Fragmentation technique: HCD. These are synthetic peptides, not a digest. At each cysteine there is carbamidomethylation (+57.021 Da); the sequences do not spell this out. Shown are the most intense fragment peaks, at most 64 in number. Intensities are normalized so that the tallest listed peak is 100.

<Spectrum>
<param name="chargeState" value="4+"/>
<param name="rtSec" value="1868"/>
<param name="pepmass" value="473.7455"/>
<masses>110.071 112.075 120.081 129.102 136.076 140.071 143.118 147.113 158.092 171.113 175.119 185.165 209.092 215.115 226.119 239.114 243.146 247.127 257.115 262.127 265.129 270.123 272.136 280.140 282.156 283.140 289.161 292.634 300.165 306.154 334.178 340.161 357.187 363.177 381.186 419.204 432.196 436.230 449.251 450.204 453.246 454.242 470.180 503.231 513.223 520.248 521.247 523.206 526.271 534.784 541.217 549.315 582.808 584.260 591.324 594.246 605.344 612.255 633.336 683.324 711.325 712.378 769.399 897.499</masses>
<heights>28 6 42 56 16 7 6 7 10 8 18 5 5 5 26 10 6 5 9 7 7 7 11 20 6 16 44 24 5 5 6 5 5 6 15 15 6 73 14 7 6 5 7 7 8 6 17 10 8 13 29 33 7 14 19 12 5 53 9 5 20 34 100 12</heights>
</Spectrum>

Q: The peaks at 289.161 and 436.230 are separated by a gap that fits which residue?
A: For a gap of 147.069, the match is phenylalanine (F), with residue mass 147.068.

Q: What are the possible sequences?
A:
1. AAHTCAVLGNKGYIFGGR: 99%

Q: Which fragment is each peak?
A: y7 at 769.399 | y4 at 436.230 | b6 at 612.255 | y3 at 289.161 | imm. F at 120.081 | y6 at 712.378 | y5 at 549.315 | b5 at 541.217 | imm. H at 110.071 | b7 at 711.325 | b3 at 280.140 | y11++ at 591.324 | y1 at 175.119 | imm. Y at 136.076 | b4 at 381.186 | y4-NH3 at 419.204 | a6 at 584.260 | y8++ at 449.251 | y10++ at 534.784 | y8 at 897.499 | b6-H2O at 594.246 | y3-NH3 at 272.136 | internal HT at 239.114 | b5-H2O at 523.206 | y1-NH3 at 158.092 | internal AV at 171.113 | y10-NH3++ at 526.271 | a5 at 513.223 | internal AHTC at 470.180 | b3-H2O at 262.127 | y11-NH3++ at 582.808 | b4-H2O at 363.177 | internal GYI at 334.178 | internal NK at 243.146 | internal AV-CO at 143.118 | internal GNKG at 357.187 | internal GNK at 300.165 | y2-NH3 at 215.115

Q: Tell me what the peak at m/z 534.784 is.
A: The identity of the m/z 534.784 peak is y10++: the last 10 residues (GNKGYIFGGR), charge 2+.